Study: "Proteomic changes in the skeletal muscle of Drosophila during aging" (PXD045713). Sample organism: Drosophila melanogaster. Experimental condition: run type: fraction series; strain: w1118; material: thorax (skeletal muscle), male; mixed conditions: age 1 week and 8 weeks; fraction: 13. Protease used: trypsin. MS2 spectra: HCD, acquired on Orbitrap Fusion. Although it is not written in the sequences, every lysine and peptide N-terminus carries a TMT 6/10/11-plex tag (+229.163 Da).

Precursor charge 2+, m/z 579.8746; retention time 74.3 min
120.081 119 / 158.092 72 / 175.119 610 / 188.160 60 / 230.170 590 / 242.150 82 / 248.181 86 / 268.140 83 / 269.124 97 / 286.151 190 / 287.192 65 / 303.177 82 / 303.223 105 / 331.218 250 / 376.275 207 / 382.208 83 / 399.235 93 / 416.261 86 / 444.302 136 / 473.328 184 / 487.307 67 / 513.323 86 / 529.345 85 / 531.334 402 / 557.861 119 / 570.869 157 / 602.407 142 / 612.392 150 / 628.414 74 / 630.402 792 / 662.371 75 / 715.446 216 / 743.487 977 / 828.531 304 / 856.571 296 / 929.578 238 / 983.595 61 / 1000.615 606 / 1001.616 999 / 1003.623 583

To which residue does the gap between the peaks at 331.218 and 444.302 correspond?
The gap amounts to 113.084; the matching residue is leucine or isoleucine (L/I) at residue mass 113.084.

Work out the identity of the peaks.
158.092 y1-NH3, 175.119 y1, 230.170 whole tag, 242.150 internal-LQ, 286.151 y2-NH3, 303.177 y2, 303.223 a1, 331.218 b1, 399.235 y3-NH3, 416.261 y3, 444.302 b2, 513.323 b3-H2O, 529.345 y4, 531.334 b3, 570.869 prec-H2O++, 602.407 a4, 612.392 b4-H2O, 628.414 y5, 630.402 b4, 715.446 y6, 743.487 b5, 828.531 y7, 856.571 b6

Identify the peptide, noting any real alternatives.
TLSVLLQR
ID confidence: secure

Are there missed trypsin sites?
No.

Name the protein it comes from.
Apolipoprotein lipid transfer particle (Apoltp, Q7KTG2), residues 388 to 395 (not unique: other genes encoding it, 1).